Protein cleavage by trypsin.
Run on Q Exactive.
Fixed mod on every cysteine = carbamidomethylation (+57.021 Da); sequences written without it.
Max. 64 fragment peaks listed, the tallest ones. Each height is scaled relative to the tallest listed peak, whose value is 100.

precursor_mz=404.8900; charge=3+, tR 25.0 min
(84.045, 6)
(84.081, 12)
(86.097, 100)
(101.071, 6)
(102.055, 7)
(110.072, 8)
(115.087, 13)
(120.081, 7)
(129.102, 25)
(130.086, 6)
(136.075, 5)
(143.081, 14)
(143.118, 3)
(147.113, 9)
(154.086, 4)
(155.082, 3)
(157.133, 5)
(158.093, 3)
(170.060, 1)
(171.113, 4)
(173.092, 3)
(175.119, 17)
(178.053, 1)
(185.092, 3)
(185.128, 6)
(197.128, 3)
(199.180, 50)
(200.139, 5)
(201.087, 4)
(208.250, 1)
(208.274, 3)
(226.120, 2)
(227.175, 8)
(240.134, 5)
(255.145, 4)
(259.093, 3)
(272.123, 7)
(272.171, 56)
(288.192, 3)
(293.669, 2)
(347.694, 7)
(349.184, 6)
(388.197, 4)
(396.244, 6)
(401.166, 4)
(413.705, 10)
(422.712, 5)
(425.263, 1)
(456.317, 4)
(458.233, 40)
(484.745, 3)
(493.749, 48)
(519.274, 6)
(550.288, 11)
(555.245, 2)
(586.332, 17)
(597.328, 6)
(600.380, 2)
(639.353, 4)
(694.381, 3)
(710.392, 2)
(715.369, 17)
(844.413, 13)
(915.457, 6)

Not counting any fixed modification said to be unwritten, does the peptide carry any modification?
Modifications to report: none.

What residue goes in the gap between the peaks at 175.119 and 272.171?
Peak-to-peak difference 97.052; matches proline (P), residue mass 97.053.

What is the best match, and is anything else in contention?
LIAAEEKGEPR
Estimated confidence: 0.99

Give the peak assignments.
84.045: E-H2O immonium, 84.081: K-NH3 immonium, 86.097: L/I immonium, 102.055: E immonium, 115.087: int AA-CO, 143.081: int AA, 157.133: int IA-CO, 158.093: y1-NH3, 173.092: int AE-CO, 175.119: y1, 185.128: int IA, 199.180: a2, 201.087: int AE, 227.175: b2, 255.145: y2-NH3, 259.093: int EE, 272.123: int AAE, 272.171: y2, 293.669: y5 2+, 349.184: y6-H2O 2+, 401.166: int AAEE, 413.705: y7-H2O 2+, 422.712: y7 2+, 458.233: y4, 484.745: y9-H2O 2+, 493.749: y9 2+, 550.288: y10 2+, 586.332: y5, 715.369: y6, 844.413: y7, 915.457: y8

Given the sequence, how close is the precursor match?
We calculate m/z 404.8909, so the error is -2.3 ppm.